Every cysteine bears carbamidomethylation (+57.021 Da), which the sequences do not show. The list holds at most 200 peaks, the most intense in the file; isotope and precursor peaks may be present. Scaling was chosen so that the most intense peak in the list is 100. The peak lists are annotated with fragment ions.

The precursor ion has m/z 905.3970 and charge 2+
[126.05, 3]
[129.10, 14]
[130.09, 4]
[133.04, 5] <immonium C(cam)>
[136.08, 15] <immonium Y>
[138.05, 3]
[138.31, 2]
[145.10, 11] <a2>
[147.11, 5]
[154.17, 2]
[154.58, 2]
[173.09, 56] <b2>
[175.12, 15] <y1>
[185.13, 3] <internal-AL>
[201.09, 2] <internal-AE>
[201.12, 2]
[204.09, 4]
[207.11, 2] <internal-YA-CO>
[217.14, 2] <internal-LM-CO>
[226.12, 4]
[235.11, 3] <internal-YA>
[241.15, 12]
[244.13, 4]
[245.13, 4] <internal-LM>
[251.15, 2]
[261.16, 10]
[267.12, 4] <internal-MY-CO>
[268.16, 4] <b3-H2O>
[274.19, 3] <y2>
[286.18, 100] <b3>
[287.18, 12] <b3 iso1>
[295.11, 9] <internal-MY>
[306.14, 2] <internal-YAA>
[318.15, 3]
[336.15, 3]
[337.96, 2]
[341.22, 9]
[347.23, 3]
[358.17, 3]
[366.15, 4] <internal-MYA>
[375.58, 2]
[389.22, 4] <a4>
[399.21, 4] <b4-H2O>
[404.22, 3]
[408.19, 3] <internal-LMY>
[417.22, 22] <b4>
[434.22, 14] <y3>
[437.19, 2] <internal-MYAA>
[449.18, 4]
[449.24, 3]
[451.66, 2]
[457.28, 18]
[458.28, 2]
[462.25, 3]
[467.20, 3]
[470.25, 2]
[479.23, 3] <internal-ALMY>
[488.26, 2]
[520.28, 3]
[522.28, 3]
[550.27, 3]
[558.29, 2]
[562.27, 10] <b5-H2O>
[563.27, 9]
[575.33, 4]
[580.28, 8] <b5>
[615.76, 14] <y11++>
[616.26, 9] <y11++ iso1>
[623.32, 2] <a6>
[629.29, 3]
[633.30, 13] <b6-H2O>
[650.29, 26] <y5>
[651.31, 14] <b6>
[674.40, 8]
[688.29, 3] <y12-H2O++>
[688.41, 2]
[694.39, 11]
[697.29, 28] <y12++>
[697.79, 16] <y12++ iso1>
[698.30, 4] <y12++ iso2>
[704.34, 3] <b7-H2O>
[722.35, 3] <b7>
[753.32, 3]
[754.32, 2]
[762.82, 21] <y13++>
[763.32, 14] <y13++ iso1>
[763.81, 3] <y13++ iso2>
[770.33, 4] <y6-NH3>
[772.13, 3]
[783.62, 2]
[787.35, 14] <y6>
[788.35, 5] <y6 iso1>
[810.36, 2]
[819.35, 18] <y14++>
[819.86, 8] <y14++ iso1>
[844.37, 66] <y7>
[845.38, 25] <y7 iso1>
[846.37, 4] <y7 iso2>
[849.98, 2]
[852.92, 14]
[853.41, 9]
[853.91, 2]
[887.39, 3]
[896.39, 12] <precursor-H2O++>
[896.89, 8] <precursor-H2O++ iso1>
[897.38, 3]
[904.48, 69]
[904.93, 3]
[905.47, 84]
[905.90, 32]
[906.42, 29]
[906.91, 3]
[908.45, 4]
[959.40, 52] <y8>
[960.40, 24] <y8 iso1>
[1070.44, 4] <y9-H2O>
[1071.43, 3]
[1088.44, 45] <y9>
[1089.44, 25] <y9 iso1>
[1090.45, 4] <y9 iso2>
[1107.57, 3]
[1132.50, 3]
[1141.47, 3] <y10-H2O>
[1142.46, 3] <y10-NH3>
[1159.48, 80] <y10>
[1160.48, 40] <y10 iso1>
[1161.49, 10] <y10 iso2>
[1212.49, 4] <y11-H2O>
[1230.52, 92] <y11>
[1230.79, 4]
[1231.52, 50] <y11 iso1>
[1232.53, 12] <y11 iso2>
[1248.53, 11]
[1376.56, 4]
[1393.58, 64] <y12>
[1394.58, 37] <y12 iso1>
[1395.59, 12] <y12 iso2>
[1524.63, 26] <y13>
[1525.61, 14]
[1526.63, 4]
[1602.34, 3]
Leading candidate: TALMYAAEN(+0.98)GHSECVR, probability 0.99
Error: -1.5 ppm
Share of listed intensity explained: 71%
Cleavages seen: 13 of 15
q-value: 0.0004
Species: Giardia intestinalis
Residues whose order the peaks leave open: T1-A2, S12-E13

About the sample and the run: The sample was obtained from Giardia lamblia ATCC 50803. Conditions of this sample: material: trophozoite cells; medium: TYI-S-33; strain: WB-C6; genotype: parental, metronidazole sensitive. Enzyme used for proteolysis: trypsin. Instrument and fragmentation method: Q Exactive Plus, HCD.